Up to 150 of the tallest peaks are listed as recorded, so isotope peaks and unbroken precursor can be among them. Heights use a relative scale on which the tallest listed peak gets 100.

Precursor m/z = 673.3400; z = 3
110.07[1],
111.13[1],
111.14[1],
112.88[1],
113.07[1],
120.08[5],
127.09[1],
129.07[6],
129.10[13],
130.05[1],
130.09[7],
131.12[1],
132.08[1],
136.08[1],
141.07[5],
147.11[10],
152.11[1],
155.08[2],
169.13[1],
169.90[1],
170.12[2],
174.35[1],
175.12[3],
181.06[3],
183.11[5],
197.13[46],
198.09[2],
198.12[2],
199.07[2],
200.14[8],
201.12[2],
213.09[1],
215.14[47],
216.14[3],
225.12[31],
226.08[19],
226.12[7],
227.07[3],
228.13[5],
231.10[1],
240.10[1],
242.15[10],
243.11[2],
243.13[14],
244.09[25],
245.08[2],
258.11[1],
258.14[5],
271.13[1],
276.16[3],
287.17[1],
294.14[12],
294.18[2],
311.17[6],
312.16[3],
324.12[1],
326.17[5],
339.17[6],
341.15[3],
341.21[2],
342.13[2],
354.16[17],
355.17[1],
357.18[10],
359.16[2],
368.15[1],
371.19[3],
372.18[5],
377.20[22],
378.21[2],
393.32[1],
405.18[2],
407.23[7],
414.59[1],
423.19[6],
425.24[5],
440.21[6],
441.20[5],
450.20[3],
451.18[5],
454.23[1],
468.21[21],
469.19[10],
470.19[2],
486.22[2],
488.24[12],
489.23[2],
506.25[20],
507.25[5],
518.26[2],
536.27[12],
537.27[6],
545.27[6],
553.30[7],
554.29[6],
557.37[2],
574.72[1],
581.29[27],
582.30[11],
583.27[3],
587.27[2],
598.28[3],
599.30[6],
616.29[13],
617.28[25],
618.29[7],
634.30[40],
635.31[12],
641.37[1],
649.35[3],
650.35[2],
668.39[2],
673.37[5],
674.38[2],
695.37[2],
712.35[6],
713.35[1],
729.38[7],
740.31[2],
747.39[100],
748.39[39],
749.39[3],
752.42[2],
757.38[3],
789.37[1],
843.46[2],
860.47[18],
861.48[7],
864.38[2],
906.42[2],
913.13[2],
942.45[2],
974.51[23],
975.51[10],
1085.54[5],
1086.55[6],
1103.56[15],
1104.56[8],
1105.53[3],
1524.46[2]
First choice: KAGMERELENIIQETEK
P(correct): 90%
Modified residues: none
Formula: C84H144N24O31S
Precursor mass error: -8.3 ppm
Intensity explained: 65%
Organism: Homo sapiens
Measured neutral mass: 2016.998 Da
Stretches of unproven order: K1-A2, G3-L8
Peak annotations:
147.11 → y1
276.16 → y2
377.20 → y3
506.25 → y4
634.30 → y5
747.39 → y6
860.47 → y7
974.51 → y8
1103.56 → y9
200.14 → b2
129.10 → y1-H2O
130.09 → y1-NH3
258.14 → y2-H2O
616.29 → y5-H2O
617.28 → y5-NH3
729.38 → y6-H2O
1085.54 → y9-H2O
183.11 → b2-NH3
120.08 → b3-H2O(2+)
129.07 → int. AG
213.09 → int. ET-H2O
215.14 → int. EL-CO
225.12 → int. EL-H2O
226.08 → int. EN-H2O
228.13 → int. NI
231.10 → int. ET
240.10 → int. QE-H2O
242.15 → int. IQ
243.13 → int. EL
244.09 → int. EN
258.11 → int. QE
339.17 → int. LEN-H2O
341.15 → int. QET-H2O
354.16 → int. ELE-H2O
357.18 → int. LEN
359.16 → int. QET
371.19 → int. IQE
372.18 → int. ELE
486.22 → int. ELEN
216.14 → int. EL-CO M+1
355.17 → int. ELE-H2O M+1
378.21 → y3 M+1
507.25 → y4 M+1
618.29 → y5-NH3 M+1
635.31 → y5 M+1
748.39 → y6 M+1
749.39 → y6 M+2
861.48 → y7 M+1
975.51 → y8 M+1
1086.55 → y9-H2O M+1
1104.56 → y9 M+1

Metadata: This sample is of Homo sapiens origin. Fragmentation method: HCD.